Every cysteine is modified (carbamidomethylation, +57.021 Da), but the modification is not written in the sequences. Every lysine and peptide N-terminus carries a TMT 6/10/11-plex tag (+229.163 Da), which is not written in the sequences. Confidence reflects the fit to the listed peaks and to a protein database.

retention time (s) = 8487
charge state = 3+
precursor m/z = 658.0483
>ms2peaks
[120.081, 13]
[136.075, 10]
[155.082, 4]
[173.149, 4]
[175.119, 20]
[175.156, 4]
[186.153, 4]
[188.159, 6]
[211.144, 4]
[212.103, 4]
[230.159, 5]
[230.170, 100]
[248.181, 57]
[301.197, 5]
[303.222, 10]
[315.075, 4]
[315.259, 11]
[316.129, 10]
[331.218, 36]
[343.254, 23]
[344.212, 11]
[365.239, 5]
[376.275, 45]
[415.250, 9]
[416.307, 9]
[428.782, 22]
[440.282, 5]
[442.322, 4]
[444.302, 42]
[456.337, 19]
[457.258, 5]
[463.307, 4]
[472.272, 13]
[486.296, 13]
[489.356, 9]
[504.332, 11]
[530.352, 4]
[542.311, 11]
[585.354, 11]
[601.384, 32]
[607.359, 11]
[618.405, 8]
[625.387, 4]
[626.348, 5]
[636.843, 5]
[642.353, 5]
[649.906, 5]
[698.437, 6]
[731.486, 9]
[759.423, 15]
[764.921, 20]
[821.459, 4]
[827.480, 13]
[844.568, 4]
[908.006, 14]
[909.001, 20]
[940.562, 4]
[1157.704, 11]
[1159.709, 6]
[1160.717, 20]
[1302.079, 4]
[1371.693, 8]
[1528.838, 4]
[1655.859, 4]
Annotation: 376.275 (y1); 504.332 (y2); 601.384 (y3); 301.197 (y3²⁺); 428.782 (y5²⁺); 486.296 (y6²⁺); 607.359 (y8²⁺); 1528.838 (y10); 764.921 (y10²⁺); 821.459 (y11²⁺); 331.218 (b1); 444.302 (b2); 759.423 (b4); 636.843 (b8²⁺); 303.222 (a1); 416.307 (a2); 230.170 (tag ion)
Candidate: TIPW[Dioxidation]LEDRVPQK, probability 0.90
Mods: dioxidation on W4
Calculated mass: 1971.1195 Da
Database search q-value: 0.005
Species: Homo sapiens
Measured neutral mass: 1971.123 Da
Stretches of unproven order: P3-W4, L5-E6

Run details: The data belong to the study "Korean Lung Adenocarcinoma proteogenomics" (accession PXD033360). The sample comes from Homo sapiens. Recorded for this sample: material: lung tissue; clinical group: never-smoker lung adenocarcinoma without EGFR or ALK alteration; extract: tryptic peptides, high-pH reversed-phase fraction, global proteome; fraction: 8. The protein sample was treated with trypsin for digestion. The measurements used Q Exactive as the mass spectrometer and HCD for fragmentation.